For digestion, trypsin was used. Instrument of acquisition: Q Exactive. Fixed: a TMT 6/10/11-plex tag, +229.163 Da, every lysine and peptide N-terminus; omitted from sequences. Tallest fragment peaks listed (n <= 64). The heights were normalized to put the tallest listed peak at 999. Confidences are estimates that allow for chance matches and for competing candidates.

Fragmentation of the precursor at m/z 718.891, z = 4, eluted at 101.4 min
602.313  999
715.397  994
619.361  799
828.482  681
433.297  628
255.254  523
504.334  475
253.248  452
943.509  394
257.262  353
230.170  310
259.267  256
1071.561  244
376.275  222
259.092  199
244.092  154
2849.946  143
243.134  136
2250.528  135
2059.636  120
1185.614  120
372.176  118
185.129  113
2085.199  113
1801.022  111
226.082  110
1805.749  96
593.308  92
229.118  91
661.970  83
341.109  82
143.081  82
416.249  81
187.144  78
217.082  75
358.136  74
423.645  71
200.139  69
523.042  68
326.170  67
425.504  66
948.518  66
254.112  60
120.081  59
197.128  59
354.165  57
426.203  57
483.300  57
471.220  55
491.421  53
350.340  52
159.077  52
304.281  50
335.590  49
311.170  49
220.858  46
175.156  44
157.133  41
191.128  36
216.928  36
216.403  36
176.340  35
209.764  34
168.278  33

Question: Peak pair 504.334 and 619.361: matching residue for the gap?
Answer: Measured gap 115.027 versus residue mass 115.027: a match to aspartate (D).

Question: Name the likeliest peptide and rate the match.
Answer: WADLIDQNIEEIAALDTIDAGK (prob. 99%)

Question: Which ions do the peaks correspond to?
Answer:
  602.313 b3
  715.397 b4
  619.361 y4
  828.482 b5
  433.297 y2
  504.334 y3
  943.509 b6
  230.170 whole tag
  1071.561 b7
  376.275 y1
  259.092 EE internal
  244.092 DQ internal
  243.134 IE internal
  1185.614 b8
  372.176 IEE internal
  185.129 IA internal
  229.118 DL internal
  143.081 AA internal
  416.249 b1
  217.082 DT internal
  358.136 DQN internal
  948.518 y7
  354.165 IEE-H2O internal
  471.220 IDQN internal
  157.133 IA-CO internal